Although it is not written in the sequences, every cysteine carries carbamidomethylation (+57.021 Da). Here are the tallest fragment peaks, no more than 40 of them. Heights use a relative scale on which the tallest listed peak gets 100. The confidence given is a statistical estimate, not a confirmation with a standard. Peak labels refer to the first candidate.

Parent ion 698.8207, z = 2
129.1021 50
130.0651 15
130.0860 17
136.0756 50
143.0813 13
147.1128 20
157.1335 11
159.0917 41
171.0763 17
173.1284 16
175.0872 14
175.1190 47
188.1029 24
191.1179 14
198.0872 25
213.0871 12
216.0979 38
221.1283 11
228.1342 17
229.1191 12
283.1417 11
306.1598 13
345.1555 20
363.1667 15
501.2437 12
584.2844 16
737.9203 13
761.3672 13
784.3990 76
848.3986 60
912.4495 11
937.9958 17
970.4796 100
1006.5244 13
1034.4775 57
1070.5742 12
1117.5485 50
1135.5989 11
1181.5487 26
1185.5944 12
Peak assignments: 970.4796 [y7-CH4SO], 784.3990 [y6-CH4SO], 848.3986 [y6], 1034.4775 [y7], 1117.5485 [y8-CH4SO], 136.0756 [Imm-Y], 175.1190 [y1], 159.0917 [Imm-W], 216.0979 [b2], 1181.5487 [y8], 198.0872 [b2-H2O], 188.1029 [a2], 345.1555 [b3-H2O], 584.2844 [y4-CH4SO], 363.1667 [b3], 761.3672 [y5], 501.2437 [y3]
Peptide call: NTFWSLM[+15.9949]YYR, secure, 99%
PTMs: oxidation on M7 | Theoretical neutral mass: 1395.6282 Da | Precursor error: -0.9 ppm | Intensity explained: 66% | Bond coverage: 6 of 9

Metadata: Metaproteomic survey of the coral holobiont in nine reef-building coral species sampled as apparently healthy colonies or colonies with Stony Coral Tissue Loss Disease (SCTLD), to find molecular traits of disease progression shared across species. The runs here cover six species. Sample details: organism: Meandrina meandrites; material: coral nubbin (tissue with skeleton). Digest: trypsin. The spectra were recorded on Orbitrap Fusion Lumos.